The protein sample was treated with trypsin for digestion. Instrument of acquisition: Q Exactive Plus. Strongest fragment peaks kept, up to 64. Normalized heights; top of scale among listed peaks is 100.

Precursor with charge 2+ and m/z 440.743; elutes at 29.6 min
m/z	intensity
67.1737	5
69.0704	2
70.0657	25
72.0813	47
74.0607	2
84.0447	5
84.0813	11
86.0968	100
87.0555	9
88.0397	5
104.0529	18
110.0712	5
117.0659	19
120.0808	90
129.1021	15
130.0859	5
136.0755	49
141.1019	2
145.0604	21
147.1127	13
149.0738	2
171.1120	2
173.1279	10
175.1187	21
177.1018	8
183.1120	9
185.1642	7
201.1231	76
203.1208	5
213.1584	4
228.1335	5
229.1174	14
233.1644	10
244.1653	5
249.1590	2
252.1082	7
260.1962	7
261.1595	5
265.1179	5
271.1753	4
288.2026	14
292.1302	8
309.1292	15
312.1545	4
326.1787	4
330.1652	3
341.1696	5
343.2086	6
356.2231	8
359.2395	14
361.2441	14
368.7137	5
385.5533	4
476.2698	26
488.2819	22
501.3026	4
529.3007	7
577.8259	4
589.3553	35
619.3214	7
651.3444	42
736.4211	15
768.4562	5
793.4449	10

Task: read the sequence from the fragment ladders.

The 2+ precursor at m/z 440.743 corresponds to a neutral mass of 879.471 Da.

y series, C-terminal residue first, counted from water plus a proton (19.018):
y1 147.1127: +128.0949 = K
y2 260.1962: +113.0835 = L/I
y3 361.2441: +101.0479 = T
y4 476.2698: +115.0257 = D
y5 589.3553: +113.0855 = L/I
y6 736.4211: +147.0658 = F
y7 793.4449: +57.0238 = G
End of the y ladder to MH+: 87.03 = S

Reading the b ions from the N-terminus, with a proton (1.007) as the start:
b2 145.0604: +144.0531 = a gap consistent with G + S
b3 292.1302: +147.0698 = F

Calculated mass 879.470 Da; matched peptide SGFIDTLK. The steps do not tell L from I, so the letters chosen there are not shown by the ladders.

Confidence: 0.99
Fragment matches:
74.06	imm. T
84.08	imm. K-NH3
86.10	imm. L/I
88.04	imm. D
117.07	a2
120.08	imm. F
129.10	y1-H2O
130.09	y1-NH3
145.06	b2
147.11	y1
260.20	y2
292.13	b3
312.15	int. IDT-H2O
330.17	int. IDT
361.24	y3
368.71	y6++
476.27	y4
589.36	y5
736.42	y6
793.44	y7